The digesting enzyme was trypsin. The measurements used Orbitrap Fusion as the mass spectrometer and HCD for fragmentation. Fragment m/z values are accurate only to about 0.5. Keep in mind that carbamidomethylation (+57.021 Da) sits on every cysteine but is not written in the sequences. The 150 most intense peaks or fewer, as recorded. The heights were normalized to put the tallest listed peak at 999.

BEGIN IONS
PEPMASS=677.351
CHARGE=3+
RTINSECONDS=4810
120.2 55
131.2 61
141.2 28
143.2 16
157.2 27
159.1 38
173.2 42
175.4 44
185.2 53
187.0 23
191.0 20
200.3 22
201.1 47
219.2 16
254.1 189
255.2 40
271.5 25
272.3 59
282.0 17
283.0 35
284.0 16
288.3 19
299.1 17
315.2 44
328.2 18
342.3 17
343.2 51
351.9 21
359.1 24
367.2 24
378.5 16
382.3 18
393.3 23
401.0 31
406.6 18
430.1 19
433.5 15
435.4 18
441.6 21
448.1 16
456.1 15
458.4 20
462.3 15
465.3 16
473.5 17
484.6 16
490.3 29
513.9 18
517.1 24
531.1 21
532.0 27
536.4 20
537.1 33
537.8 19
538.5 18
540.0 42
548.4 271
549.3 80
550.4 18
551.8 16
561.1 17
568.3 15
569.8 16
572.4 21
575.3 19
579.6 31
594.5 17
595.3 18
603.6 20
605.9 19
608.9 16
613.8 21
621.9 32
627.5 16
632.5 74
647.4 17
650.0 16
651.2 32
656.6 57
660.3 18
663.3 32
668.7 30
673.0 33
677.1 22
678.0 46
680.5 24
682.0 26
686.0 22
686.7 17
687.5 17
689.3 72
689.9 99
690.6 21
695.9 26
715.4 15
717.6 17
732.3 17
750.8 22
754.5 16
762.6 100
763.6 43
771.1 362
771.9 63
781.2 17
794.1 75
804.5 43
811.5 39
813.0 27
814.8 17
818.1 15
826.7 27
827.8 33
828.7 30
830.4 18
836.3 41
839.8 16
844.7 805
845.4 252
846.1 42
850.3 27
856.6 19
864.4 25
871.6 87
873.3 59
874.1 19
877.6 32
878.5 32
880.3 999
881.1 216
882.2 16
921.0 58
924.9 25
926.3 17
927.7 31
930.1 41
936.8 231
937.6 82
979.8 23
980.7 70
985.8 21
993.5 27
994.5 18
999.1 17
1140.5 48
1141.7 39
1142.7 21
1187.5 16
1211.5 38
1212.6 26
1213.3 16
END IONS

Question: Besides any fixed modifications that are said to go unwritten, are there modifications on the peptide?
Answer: No, there is none to report.

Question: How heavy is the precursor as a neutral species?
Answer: 2029.031 Da, found by subtracting 1.00728 from the m/z and multiplying the difference by 3.

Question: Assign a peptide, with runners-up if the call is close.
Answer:
  ASLAFYNTREDVDLFLR	near certain

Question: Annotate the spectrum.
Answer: 120.2 -> F immonium | 131.2 -> a2 | 159.1 -> b2 | 254.1 -> b3-H2O | 272.3 -> b3 | 343.2 -> b4 | 490.3 -> b5 | 548.4 -> y4 | 549.3 -> y4 13C | 632.5 -> y10++ | 663.3 -> y5 | 762.6 -> y6 | 763.6 -> y6 13C | 771.1 -> y12++ | 844.7 -> y13++ | 877.6 -> y7 | 880.3 -> y14++ | 936.8 -> y15++

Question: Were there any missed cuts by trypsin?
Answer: 1, after R9.

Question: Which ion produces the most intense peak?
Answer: m/z 880.3 is identified as y14++, representing the last 14 residues (AFYNTREDVDLFLR), charge 2+.

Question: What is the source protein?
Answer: cysteine desulfurase (KEC54_06695, A0AAX3WM19), residues 650 to 666 (shared; other genes: 1).

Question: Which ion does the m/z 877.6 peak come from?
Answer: That peak, m/z 877.6, is y7: the last 7 residues (DVDLFLR), charge 1+.